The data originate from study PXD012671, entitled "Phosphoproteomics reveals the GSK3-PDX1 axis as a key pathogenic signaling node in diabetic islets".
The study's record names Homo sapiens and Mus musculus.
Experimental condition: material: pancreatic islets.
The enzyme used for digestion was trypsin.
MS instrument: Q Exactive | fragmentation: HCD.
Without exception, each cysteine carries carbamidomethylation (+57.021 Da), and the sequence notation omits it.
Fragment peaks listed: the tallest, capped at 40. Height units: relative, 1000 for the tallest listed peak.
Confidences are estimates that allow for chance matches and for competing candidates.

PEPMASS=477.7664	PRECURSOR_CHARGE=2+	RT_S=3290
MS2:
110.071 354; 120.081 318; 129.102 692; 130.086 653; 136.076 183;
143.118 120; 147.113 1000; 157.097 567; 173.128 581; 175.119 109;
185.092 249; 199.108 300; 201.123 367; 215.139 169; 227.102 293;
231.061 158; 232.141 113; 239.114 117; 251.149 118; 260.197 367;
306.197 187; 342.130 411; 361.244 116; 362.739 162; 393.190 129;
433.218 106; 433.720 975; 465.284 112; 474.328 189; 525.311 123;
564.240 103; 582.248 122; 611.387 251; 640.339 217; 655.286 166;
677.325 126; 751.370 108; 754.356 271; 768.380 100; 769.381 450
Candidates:
1. N[Deamidated]DIHTLLK	secure, 98%
Modified residues: deamidation on N1
Chemical formula: C42H71N11O14
Theoretical neutral mass: 953.5182 Da
Mass error: +0.1 ppm
Bonds covered: 6 of 7
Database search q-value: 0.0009
Taxon: Homo sapiens
Observed mass: 953.518 Da
Order taken from the database: N1-D2
Fragment assignments:
110.07  immonium H
129.10  y1-H2O
130.09  y1-NH3
147.11  y1
231.06  b2
260.20  y2
306.20  y5 2+
362.74  y6 2+
465.28  int IHTL
474.33  y4
564.24  b5-H2O
582.25  b5
611.39  y5
677.33  b6-H2O